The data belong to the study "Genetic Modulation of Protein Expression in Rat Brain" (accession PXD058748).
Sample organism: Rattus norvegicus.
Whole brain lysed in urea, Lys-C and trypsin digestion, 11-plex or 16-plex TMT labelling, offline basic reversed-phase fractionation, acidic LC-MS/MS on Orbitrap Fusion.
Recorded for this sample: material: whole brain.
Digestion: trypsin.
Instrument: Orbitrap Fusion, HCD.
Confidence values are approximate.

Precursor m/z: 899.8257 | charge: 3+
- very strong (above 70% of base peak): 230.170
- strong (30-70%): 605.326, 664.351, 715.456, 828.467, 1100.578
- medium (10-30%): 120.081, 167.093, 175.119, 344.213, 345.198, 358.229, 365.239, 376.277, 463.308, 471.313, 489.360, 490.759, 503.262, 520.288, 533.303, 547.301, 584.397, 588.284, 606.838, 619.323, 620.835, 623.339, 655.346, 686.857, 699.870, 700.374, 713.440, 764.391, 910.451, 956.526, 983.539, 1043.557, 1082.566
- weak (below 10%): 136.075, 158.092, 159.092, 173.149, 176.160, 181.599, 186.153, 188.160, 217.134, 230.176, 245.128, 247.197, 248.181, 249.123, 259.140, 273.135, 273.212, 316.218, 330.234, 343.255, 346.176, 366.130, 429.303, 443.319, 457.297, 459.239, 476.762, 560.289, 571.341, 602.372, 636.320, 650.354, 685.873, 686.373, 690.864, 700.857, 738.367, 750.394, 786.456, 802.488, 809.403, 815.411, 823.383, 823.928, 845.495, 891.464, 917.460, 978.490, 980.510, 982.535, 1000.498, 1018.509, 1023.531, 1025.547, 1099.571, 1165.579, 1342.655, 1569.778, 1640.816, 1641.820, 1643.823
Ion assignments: 489.360 y2+ +K(+229.16)L, 715.456 y4+ +PE, 802.488 y5+ +S, 358.229 b1+ +(+229.16)-Q, 471.313 b2+ +I, 584.397 b3+ +I, 713.440 b4+ +E, 828.467 b5+ +D, 956.526 b6+ +Q, 1043.557 b7+ +S, 1100.578 b8+ +G, 619.323 b9++ +H, 700.857 b10++ +Y, 1025.547 b7-H2O+, 1082.566 b8-H2O+, 891.464 b13-NH3++, 330.234 a1+, 443.319 a2+, 136.075 imm Y, 159.092 imm W, 230.170 cleaved tag
Putative peptide: (+229.16)-QIIEDQSGHYIWVPSPEK(+229.16)L - firm
Precursor mass error: -1.0 ppm
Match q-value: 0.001
Protein: Disks large homolog 3 (Dlg3, Q62936)
Precursor neutral mass: 2696.455 Da
Residues the ladder does not order: I11-P14, P16-E17, K18-L19
Another precursor seems to contribute: (+229.16)-NLNEDTTFLPFTR (2+, m/z 898.97): 175.119 y1+, 457.297 b2+, 520.288 y4+, 571.341 b3+, 815.411 b5+, 982.535 y8+